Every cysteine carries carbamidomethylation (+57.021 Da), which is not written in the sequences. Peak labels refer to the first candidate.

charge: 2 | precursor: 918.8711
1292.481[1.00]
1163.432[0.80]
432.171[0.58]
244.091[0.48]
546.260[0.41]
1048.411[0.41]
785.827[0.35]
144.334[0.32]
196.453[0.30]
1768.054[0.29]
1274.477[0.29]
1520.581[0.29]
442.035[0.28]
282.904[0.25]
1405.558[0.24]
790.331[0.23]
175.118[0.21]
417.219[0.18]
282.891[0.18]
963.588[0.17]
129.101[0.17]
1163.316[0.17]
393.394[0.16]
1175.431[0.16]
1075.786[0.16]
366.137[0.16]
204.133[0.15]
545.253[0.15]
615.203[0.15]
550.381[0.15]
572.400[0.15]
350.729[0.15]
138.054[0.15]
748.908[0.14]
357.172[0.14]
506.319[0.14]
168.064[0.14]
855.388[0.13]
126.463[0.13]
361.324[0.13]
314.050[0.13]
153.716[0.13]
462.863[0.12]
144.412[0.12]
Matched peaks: 175.118: y1 +R, 417.219: y4 +GGQ, 546.260: y5 +E, 790.331: y7 +ED, 1048.411: y9 +EE, 1163.432: y10 +D, 1292.481: y11 +E, 1405.558: y12 +I, 1520.581: y13 +D, 432.171: b4, 545.253: b5 +I, 1274.477: y11-H2O, 244.091: int QD, 357.172: int QDI
Rank 1: TSQDIEDEEEDEGGQR (0.99)
Share of listed intensity explained: 50% | Cleavages seen: 9 of 15 | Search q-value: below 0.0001 | Species: Sparus aurata | Order not fixed by the main ion series: T1-Q3, E10-D11, G13-Q15

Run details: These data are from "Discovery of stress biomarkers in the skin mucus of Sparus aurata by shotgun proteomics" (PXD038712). The sample was prepared from Sparus aurata. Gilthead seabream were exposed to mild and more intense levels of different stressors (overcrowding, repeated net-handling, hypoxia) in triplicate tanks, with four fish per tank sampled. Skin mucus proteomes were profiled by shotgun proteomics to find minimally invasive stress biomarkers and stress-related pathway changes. The sample: material: skin mucus; treatment: repeated net-handling. Protease for the digest: trypsin. The measurements were made on Q Exactive.